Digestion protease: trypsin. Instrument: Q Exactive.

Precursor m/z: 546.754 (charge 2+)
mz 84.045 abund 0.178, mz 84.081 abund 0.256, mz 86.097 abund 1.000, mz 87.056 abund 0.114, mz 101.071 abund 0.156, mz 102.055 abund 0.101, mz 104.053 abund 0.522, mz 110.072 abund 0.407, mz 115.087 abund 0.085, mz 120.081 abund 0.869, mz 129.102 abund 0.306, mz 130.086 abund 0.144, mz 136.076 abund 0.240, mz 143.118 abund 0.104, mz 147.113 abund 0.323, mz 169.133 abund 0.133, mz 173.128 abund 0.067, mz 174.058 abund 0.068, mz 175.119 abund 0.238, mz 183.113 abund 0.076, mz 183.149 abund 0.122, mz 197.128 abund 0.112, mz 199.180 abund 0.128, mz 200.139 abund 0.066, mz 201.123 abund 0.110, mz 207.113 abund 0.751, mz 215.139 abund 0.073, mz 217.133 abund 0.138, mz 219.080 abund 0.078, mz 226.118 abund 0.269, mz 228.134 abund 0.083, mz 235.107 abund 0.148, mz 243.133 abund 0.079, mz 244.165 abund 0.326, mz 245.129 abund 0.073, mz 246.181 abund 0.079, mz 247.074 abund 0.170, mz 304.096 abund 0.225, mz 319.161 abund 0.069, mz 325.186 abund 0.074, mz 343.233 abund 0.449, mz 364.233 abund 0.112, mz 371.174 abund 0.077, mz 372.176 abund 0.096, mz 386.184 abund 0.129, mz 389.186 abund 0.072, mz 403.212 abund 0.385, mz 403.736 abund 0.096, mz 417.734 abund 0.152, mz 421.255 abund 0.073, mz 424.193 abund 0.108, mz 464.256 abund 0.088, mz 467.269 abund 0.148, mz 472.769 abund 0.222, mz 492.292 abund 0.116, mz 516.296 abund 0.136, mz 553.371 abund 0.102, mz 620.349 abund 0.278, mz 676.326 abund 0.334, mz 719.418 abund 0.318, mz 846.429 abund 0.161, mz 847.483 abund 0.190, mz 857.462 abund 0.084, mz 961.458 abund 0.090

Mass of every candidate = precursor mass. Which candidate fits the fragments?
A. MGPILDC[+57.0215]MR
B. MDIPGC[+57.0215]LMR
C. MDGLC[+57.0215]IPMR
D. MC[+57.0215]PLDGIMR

C
How many b and y ions match? 2 for A, 4 for B, 8 for C and 2 for D.

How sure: very strong, 99%
Peaks accounted for: 86.097 -> imm L/I, 104.053 -> imm M, 403.212 -> y3, 676.326 -> y5, 175.119 -> y1, 304.096 -> b3, 247.074 -> b2, 846.429 -> y7, 516.296 -> y4, 386.184 -> y3-NH3, 961.458 -> y8, 219.080 -> a2, 371.174 -> internal-C[+57.0215]IP